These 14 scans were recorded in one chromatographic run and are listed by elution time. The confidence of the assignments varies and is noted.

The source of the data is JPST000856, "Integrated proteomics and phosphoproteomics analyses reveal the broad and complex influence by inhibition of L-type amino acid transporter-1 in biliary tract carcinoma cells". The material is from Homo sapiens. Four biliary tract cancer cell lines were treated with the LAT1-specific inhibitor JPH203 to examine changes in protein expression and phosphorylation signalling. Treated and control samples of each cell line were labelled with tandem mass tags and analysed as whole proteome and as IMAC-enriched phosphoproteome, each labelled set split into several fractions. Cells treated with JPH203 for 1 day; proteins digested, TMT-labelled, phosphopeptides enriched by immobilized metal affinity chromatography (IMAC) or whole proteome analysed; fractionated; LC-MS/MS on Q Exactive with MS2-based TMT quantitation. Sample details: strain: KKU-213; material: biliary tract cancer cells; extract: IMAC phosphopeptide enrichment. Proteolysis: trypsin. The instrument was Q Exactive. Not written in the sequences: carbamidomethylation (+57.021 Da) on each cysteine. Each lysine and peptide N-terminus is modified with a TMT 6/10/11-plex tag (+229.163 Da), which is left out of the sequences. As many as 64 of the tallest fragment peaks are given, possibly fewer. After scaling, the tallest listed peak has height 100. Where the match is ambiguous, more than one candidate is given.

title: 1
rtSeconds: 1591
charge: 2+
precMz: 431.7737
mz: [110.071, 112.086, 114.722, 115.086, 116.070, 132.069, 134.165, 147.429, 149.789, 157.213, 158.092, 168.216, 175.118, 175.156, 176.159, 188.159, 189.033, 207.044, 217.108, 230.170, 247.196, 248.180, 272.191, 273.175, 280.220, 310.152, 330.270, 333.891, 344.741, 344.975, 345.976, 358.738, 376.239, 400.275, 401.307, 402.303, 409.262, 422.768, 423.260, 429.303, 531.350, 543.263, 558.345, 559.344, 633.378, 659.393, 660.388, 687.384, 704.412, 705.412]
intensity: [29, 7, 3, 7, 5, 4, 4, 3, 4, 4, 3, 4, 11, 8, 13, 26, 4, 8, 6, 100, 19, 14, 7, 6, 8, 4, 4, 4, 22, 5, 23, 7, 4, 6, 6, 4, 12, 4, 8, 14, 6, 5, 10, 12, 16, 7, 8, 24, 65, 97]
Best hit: no confident match

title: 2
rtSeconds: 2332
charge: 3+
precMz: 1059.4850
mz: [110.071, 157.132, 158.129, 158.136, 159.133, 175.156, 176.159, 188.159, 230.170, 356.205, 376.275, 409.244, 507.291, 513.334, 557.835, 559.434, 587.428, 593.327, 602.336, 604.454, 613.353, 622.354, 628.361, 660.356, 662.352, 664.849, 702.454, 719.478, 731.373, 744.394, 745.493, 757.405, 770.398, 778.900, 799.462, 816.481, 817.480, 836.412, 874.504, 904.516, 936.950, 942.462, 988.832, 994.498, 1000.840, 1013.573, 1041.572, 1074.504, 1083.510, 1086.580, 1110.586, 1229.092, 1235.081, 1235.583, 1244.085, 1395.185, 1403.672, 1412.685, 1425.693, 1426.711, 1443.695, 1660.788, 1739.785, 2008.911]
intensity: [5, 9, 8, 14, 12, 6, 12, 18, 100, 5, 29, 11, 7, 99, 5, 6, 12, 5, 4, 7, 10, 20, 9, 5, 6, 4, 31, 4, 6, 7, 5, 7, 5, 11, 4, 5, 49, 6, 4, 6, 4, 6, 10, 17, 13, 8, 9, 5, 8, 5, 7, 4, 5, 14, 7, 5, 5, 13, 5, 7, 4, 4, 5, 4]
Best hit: unidentified

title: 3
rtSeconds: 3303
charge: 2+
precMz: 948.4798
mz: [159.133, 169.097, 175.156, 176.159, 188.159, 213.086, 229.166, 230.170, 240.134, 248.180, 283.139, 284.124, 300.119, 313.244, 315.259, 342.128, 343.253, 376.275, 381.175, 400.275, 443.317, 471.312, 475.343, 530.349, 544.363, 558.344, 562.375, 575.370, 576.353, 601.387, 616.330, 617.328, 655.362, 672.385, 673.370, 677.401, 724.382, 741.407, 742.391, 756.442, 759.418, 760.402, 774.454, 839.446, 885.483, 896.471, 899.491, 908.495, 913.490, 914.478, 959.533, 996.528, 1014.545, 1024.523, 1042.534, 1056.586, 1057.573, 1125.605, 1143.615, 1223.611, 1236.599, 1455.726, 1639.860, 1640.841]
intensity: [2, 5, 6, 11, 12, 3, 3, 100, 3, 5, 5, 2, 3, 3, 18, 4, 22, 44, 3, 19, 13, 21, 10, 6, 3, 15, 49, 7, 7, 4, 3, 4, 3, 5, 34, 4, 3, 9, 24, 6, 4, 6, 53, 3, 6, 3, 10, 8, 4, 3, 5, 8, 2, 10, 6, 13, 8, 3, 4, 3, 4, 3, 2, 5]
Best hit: no confident match

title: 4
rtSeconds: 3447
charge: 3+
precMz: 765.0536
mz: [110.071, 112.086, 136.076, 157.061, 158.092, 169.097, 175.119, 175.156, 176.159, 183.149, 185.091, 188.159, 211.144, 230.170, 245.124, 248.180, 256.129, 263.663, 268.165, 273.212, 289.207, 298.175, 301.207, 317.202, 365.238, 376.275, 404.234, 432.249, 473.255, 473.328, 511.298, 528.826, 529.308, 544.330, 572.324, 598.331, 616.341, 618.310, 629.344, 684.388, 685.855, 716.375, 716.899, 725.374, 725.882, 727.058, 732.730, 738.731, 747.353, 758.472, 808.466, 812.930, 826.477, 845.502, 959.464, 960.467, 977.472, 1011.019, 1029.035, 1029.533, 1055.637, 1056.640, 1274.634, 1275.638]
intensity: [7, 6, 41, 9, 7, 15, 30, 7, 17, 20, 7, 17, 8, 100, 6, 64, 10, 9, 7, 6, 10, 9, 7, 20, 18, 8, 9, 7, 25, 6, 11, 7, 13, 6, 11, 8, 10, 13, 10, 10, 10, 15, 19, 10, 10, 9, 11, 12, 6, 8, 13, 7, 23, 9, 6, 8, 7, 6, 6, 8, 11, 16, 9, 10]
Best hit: unknown

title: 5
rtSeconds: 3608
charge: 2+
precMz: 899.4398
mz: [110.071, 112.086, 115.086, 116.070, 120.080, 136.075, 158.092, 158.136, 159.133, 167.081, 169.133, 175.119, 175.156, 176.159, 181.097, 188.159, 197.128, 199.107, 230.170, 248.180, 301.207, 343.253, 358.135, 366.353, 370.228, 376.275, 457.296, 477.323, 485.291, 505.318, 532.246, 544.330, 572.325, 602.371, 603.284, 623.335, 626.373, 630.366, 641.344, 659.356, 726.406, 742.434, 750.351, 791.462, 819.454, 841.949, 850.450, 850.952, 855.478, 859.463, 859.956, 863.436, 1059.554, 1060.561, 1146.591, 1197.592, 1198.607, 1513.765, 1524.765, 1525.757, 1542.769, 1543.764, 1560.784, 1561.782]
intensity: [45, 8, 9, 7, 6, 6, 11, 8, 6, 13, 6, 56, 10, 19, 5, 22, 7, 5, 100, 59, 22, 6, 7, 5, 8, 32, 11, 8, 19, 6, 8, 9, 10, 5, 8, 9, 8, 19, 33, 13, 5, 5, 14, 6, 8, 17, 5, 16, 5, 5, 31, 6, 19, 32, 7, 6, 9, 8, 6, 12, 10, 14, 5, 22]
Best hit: unassigned

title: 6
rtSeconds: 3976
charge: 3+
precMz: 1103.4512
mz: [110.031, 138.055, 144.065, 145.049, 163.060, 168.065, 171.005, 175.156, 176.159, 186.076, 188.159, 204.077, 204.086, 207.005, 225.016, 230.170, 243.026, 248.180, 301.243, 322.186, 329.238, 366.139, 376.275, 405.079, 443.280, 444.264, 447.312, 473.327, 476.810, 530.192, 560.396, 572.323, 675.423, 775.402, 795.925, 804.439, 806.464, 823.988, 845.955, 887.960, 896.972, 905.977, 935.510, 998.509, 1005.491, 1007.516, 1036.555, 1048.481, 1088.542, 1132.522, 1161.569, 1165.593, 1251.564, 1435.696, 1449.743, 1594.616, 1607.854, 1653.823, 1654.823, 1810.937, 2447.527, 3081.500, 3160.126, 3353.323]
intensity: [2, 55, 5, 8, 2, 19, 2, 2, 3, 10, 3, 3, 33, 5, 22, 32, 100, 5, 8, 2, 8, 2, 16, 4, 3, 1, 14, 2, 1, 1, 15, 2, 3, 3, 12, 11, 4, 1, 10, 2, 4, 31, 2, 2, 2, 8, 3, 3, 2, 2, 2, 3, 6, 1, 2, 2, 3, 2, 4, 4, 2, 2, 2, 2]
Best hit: unidentified

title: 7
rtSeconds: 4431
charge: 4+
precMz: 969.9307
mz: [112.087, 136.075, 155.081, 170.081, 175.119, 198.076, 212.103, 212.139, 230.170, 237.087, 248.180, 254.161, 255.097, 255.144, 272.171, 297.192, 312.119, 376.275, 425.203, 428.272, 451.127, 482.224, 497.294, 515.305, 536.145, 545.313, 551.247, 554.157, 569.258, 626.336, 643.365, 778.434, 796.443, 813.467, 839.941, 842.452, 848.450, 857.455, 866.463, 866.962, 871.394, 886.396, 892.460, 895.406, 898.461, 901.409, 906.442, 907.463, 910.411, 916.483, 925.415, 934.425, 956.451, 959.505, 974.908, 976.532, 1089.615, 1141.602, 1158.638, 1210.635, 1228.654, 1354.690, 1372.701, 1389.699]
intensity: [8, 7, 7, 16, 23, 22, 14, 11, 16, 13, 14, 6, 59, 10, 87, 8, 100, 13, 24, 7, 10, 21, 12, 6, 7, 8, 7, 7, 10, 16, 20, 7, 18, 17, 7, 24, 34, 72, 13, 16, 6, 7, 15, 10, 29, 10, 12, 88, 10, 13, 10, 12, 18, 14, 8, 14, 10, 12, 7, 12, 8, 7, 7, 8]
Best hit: unknown

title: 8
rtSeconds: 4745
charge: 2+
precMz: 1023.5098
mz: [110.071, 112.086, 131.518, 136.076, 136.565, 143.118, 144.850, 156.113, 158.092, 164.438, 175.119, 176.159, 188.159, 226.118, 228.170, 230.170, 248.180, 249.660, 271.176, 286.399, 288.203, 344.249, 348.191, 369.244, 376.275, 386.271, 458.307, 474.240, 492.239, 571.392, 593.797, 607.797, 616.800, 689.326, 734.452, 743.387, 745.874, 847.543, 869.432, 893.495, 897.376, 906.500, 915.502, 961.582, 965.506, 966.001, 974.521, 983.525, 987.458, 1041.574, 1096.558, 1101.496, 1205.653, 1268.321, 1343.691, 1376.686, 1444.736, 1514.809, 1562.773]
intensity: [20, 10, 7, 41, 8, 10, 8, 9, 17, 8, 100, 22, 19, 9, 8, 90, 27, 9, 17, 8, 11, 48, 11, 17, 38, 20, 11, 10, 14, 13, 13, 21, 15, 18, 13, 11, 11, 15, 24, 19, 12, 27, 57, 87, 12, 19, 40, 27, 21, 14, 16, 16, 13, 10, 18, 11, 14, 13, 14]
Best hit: unknown

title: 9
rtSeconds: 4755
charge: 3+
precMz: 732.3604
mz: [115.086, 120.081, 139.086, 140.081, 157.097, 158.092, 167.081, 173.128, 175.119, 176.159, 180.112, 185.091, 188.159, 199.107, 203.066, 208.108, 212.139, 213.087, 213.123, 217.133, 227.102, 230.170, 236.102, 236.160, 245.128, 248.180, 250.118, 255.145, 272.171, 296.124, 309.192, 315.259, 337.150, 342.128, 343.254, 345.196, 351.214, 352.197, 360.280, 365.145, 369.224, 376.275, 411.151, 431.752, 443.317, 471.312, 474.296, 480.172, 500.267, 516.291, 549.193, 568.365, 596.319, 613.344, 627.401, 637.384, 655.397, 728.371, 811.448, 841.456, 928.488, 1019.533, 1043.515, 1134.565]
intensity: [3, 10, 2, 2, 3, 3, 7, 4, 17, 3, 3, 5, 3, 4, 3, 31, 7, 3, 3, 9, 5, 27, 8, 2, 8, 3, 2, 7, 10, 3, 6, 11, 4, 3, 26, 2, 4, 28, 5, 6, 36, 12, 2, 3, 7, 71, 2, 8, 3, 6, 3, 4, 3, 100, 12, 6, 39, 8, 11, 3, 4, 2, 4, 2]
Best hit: unknown

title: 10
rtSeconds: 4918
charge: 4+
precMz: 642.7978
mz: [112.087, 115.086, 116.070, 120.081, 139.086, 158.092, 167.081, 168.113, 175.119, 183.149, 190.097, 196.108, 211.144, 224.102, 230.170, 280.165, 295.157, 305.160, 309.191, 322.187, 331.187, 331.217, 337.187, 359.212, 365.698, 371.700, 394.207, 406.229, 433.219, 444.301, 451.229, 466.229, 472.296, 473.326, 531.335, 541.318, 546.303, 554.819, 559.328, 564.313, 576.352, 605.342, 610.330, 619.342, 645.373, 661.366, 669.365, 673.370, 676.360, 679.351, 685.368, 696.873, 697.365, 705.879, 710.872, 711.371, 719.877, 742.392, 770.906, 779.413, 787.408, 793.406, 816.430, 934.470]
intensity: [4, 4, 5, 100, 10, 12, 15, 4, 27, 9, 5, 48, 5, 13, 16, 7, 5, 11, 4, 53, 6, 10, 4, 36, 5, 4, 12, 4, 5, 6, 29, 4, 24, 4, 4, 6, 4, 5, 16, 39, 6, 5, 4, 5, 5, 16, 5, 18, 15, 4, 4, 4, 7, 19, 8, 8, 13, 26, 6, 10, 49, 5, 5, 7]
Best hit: ELSNS[Phospho]PLRENSFGS[Phospho]PLEFR - 99%
Matched peaks: 175.119 = y1 | 322.187 = y2 | 451.229 = y3 | 564.313 = y4 | 661.366 = y5 | 331.187 = y5²⁺ | 359.212 = b1 | 472.296 = b2 | 559.328 = b3 | 673.370 = b4 | 158.092 = y1-NH3 | 305.160 = y2-NH3 | 433.219 = y3-H2O | 546.303 = y4-H2O | 365.698 = y6-H3PO4²⁺ | 787.408 = y7-H3PO4 | 394.207 = y7-H3PO4²⁺ | 934.470 = y8-H3PO4 | 541.318 = b3-H2O | 742.392 = b5-H3PO4 | 554.819 = b8-H3PO4²⁺ | 619.342 = b9-H3PO4²⁺ | 676.360 = b10-H3PO4²⁺ | 719.877 = b11-H3PO4²⁺ | 793.406 = b12-H3PO4²⁺ | 331.217 = a1 | 444.301 = a2 | 531.335 = a3 | 645.373 = a4 | 183.149 = int(PL-CO) | 211.144 = int(PL) | 610.330 = int(PLREN) | 697.365 = int(PLRENS) | 112.087 = imm. R-NH3 | 120.081 = imm. F | 230.170 = whole tag

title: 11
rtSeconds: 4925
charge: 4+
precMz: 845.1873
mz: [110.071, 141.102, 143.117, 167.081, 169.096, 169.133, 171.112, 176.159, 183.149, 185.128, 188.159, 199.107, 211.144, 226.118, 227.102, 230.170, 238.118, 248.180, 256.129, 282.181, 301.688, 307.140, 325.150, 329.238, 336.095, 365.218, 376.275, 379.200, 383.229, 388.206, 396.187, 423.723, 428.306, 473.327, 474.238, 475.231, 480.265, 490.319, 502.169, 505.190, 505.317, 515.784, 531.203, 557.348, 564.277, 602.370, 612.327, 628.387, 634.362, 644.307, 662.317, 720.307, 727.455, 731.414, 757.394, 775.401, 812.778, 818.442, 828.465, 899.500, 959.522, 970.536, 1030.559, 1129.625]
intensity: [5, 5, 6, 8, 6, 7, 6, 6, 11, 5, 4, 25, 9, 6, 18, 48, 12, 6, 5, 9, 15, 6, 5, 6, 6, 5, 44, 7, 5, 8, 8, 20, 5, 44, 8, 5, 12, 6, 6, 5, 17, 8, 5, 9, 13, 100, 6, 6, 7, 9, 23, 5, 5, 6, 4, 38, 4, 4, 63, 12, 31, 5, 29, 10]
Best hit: ELVEKVTNEYNESLLYS[Phospho]PEEPK - 20%; or ELVEKVTNEYNESLLY[Phospho]SPEEPK - 15%; or ELVEKVTNEY[Phospho]NESLLYSPEEPK - 10%; or ELVEKVTNEYNES[Phospho]LLYSPEEPK - 5%
Localization is not certain.
Matched peaks (best match): 376.275 = y1 | 473.327 = y2 | 602.370 = y3 | 301.688 = y3²⁺ | 731.414 = y4 | 828.465 = y5 | 230.170 = whole tag

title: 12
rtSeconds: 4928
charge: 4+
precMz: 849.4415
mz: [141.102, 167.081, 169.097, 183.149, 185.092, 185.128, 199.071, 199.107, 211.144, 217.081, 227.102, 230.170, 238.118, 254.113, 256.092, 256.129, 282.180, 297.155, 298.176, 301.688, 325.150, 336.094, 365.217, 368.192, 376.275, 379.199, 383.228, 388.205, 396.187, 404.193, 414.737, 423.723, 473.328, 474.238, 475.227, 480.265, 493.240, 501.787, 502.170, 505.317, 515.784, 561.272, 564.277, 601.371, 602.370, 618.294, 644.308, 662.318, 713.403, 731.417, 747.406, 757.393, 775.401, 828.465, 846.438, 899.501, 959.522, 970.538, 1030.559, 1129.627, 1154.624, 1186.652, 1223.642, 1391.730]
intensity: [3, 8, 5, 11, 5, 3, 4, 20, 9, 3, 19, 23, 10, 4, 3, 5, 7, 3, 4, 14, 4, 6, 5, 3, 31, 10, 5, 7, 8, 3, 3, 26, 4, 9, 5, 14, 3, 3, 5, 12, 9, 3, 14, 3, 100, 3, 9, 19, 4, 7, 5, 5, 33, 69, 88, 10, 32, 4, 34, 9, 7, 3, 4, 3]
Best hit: EREAMILS[Phospho]SYAGILM[Oxidation]NSIPIEEVFK - 10%; or EREAMILSSY[Phospho]AGILM[Oxidation]NSIPIEEVFK - 10%; or EREAMILSS[Phospho]YAGILM[Oxidation]NSIPIEEVFK - 10%; or EREAMILSSYAGILM[Oxidation]NS[Phospho]IPIEEVFK - 5%
Localization is not certain.
Matched peaks (best match): 376.275 = y1 | 602.370 = y8²⁺ | 846.438 = b5 | 423.723 = b5²⁺ | 959.522 = b6 | 480.265 = b6²⁺ | 1391.730 = b10-H3PO4 | 298.176 = int(SIP) | 230.170 = whole tag

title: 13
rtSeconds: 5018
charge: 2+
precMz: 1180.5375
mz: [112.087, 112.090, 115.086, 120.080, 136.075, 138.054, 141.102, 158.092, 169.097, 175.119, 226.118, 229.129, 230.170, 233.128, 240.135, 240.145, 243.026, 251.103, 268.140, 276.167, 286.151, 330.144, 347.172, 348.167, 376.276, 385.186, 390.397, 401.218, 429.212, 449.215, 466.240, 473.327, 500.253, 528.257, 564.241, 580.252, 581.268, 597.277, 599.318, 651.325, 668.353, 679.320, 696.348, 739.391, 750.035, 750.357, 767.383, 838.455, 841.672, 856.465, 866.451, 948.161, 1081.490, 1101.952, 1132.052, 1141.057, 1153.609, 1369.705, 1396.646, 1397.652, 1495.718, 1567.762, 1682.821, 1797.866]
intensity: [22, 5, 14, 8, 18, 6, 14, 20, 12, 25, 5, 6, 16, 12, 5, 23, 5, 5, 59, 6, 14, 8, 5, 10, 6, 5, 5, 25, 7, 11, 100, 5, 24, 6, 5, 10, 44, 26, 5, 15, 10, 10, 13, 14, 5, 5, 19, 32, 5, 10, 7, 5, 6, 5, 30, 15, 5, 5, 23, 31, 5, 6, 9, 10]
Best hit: unidentified

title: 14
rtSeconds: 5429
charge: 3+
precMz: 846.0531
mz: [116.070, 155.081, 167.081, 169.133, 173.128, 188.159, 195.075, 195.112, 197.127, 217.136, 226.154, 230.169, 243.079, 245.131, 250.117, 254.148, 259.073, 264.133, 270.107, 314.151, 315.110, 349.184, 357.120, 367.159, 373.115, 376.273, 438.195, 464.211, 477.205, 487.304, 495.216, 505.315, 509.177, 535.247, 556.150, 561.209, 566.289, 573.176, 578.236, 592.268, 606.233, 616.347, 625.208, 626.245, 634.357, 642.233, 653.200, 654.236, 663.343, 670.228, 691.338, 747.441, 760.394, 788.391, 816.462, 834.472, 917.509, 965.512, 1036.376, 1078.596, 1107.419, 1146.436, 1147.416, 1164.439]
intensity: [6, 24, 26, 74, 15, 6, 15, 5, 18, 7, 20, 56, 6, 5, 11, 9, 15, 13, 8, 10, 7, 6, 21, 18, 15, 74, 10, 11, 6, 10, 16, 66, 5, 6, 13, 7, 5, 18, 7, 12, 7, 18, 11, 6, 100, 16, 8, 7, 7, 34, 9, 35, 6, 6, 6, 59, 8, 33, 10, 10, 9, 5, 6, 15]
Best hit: not identified